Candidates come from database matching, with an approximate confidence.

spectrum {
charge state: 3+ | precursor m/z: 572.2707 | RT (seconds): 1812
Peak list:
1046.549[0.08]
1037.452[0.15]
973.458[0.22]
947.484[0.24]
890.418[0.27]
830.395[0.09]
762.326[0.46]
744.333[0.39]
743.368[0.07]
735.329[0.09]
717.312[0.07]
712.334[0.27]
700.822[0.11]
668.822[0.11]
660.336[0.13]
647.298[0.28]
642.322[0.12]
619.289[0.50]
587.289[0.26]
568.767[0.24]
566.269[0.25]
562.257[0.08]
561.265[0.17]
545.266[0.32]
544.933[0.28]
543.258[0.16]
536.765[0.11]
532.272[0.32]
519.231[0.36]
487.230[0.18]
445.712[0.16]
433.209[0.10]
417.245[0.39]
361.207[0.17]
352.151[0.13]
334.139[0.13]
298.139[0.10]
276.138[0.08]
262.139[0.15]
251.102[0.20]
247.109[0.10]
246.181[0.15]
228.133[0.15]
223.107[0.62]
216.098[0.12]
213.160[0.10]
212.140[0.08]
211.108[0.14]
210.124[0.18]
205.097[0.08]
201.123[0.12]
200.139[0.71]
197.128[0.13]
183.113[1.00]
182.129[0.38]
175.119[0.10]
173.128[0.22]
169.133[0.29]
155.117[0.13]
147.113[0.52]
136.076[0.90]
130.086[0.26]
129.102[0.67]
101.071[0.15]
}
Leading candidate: QVSYTVM(ox)KDDN(deam)GNVK
Conf.: very likely
Precursor mass error: +1.3 ppm | Intensity explained: 79% | Bond coverage: 12 of 14 | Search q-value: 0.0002 | Organism: Marchantia polymorpha
Annotated peaks:
TV-18 internal 183.113
Y immonium 136.076
a2 200.139
y1-18 129.102
SY-28 internal 223.107
y1 147.113
y11(2+) 619.289
y7 762.326
y13(2+) 744.333
y4 417.245
y9(2+) 519.231
y5 532.272
y6 647.298
y8 890.418
y13-64(2+) 712.334
y11-64(2+) 587.289
y1-17 130.086
parent-18(3+) 566.269
y10(2+) 568.767
y9-64 973.458
TV-28 internal 173.128
SY internal 251.102
b2-18 210.124
y9-64(2+) 487.230
b5-18 561.265
y8(2+) 445.712
a1 101.071
b2 228.133
y9 1037.452
y2 246.181
b2-17 211.108
SYT-18 internal 334.139
b6-18 660.336
SYT internal 352.151
TV internal 201.123
y12-64(2+) 668.822
y12(2+) 700.822
y10-64(2+) 536.765
VM(ox) internal 247.109
b3-17 298.139
y13-18(2+) 735.329
b5-17 562.257
M(ox)K internal 276.138

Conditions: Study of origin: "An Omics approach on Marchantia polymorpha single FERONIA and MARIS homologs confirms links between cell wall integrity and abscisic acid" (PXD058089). The material is from Marchantia polymorpha. Sample conditions: run type: fraction series; material: thallus with rhizoids; pooled conditions: Tak-1, Tak-2, Mpfer-1, Mpmri-1; extract: strong cation exchange fractionation; fraction: SCX fraction 5. The proteins underwent trypsin digestion. Precursors were fragmented using HCD; instrument: Q Exactive Plus.